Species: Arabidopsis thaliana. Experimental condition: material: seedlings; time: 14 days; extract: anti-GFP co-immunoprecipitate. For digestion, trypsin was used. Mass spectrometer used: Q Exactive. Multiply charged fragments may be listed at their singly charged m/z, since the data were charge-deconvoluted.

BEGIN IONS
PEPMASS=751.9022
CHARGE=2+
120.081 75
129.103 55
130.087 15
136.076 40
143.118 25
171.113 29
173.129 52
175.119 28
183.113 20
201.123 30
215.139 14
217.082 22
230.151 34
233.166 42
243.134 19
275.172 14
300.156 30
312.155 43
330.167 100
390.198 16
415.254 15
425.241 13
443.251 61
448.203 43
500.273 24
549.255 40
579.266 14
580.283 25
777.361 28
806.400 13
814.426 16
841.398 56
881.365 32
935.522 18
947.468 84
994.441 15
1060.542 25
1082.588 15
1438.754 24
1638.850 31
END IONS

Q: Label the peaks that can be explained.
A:
y4: 448.203
y5: 549.255
y7: 777.361
y9: 947.468
y10: 1060.542
b2: 201.123
b3: 330.167
b4: 443.251
b2-H2O: 183.113
b3-H2O: 312.155
b4-H2O: 425.241
a2: 173.129
a4: 415.254
internal LG-CO: 143.118
internal LG: 171.113
internal EL-CO: 215.139
internal SE: 217.082
internal TK: 230.151
internal EL: 243.134
internal GIE: 300.156

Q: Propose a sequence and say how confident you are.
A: LSELLGIEVTKADD (99%)

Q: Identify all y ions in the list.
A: y4, y5, y7, y9 and y10.